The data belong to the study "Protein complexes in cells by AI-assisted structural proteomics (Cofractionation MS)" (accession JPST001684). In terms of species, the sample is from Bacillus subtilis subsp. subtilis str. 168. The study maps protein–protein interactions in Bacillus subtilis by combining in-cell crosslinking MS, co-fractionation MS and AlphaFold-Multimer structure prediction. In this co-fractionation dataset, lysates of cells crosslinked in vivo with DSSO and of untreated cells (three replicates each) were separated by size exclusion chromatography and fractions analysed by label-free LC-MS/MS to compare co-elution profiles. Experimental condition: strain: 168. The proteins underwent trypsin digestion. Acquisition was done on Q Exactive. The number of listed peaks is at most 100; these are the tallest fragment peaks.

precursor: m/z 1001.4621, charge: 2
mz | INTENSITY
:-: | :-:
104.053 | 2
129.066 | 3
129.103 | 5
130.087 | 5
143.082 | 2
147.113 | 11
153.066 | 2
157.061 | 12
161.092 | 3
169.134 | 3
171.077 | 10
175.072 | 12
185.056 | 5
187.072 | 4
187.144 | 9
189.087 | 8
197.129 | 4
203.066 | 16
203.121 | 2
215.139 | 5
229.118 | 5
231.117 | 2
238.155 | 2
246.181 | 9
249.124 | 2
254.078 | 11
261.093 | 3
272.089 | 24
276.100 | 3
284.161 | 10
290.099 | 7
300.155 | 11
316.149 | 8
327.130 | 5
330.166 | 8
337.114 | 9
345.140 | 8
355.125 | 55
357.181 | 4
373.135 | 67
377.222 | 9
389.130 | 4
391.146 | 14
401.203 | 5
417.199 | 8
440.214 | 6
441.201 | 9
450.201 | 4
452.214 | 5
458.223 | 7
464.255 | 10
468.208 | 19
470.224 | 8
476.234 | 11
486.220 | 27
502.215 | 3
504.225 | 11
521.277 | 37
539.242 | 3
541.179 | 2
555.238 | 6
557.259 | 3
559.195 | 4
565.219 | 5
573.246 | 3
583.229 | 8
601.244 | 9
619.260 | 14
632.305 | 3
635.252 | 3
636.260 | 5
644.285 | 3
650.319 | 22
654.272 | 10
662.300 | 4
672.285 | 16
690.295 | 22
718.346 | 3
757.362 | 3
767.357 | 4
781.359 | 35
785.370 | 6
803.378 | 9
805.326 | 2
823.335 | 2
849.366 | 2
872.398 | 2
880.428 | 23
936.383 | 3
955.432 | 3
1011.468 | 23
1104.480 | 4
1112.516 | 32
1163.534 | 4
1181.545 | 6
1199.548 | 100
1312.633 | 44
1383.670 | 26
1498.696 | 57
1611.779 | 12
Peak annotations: 104.053 imm. M, 129.103 y1-H2O+, 130.087 y1-NH3+, 147.113 y1+, 161.092 internal-ST-CO, 171.077 internal-ST-H2O, 175.072 a2+, 185.056 b2-H2O+, 187.072 internal-DA, 187.144 internal-TI-CO, 189.087 internal-ST, 197.129 internal-TI-H2O, 203.066 b2+, 203.121 internal-MV-CO, 215.139 internal-TI, 229.118 internal-ID, 231.117 internal-MV, 246.181 y2+, 261.093 internal-ME, 272.089 b3-H2O+, 276.100 internal-GSM, 290.099 b3+, 300.155 internal-IDA, 330.166 internal-TID, 373.135 b4-H2O+, 377.222 y3+, 391.146 b4+, 401.203 internal-TIDA, 417.199 internal-STID, 464.255 y4+, 476.234 a5+, 486.220 b5-H2O+, 504.225 b5+, 521.277 y5+, 601.244 b6-H2O+, 619.260 b6+, 632.305 y6-H2O+, 650.319 y6+, 662.300 a7+, 672.285 b7-H2O+, 690.295 b7+, 781.359 y7+, 785.370 b8-H2O+, 803.378 b8+, 872.398 b9-H2O+, 880.428 y8+, 1011.468 y9+, 1104.480 b11-H2O+, 1112.516 y10+, 1181.545 y11-H2O+, 1199.548 y11+, 1312.633 y12+, 1383.670 y13+, 1498.696 y14+, 1611.779 y15+
Hits:
* N(+0.98)SSTIDALSTMVMEGSMVK - firm
Precursor mass error: -0.4 ppm | Bond coverage: 17 of 18 | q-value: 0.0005 | Protein: Glyceraldehyde-3-phosphate dehydrogenase 1 (gapA, P09124) | Observed mass: 2000.910 Da | Residues whose order the peaks leave open: N1-S2